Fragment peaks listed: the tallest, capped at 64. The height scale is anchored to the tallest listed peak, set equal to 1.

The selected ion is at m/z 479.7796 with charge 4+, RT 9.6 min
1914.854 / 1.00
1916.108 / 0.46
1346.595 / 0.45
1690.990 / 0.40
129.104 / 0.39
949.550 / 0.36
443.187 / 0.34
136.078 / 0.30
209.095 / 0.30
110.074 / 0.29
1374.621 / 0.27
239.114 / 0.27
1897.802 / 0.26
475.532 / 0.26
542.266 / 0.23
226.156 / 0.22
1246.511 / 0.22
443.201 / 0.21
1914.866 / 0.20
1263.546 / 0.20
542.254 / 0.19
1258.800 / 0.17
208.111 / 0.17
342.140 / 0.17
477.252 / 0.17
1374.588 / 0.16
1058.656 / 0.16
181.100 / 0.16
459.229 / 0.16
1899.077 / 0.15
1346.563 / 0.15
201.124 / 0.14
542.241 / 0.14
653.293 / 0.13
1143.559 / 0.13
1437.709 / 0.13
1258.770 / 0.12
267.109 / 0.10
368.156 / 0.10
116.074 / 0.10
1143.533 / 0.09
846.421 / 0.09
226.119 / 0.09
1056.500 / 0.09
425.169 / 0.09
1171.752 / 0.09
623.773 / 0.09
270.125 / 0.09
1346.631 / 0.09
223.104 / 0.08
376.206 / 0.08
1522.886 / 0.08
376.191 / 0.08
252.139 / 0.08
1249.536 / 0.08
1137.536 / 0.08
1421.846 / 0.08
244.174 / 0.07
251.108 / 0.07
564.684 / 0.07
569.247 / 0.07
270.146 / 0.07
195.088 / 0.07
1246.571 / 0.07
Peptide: QPPATYSLVNKVKNKKT
Conf.: 90%
Chemical formula: C86H146N24O25
Calculated mass: 1915.0891 Da
Explained intensity: 26%
Bond coverage: 6 of 16
From protein: SLP adapter and CSK-interacting membrane protein (SCIMP, Q6UWF3)
Position in protein: 102-118
Taxon: Homo sapiens
Order not shown by the fragments: Q1-P2, P3-A4, V9-T17
Peak identities: 116.074 is y2-NH3++, 136.078 is imm. Y, 208.111 is b2-H2O, 209.095 is b2-NH3, 226.119 is b2, 252.139 is internal-PAT-H2O, 270.146 is internal-PAT, 376.191 is b4-H2O, 475.532 is precursor-NH3++++, 477.252 is b5-H2O, 1058.656 is y9, 1171.752 is y10, 1258.770 is y11, 1421.846 is y12, 1522.886 is y13, 1690.990 is y15, 1916.108 is precursor

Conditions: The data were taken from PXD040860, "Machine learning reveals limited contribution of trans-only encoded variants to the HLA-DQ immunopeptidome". Derived from Homo sapiens. Sample conditions: run type: fraction series; strain: IHW09072; material: HLA-homozygous B lymphoblastoid cells; medium: RPMI with 15% fetal bovine serum and sodium pyruvate; extract: HLA-DQ-bound peptides (SPVL3 antibody affinity eluate); fraction: RP-HPLC fraction 18. Protease digestion: not performed. The peptides were measured on TripleTOF 5600.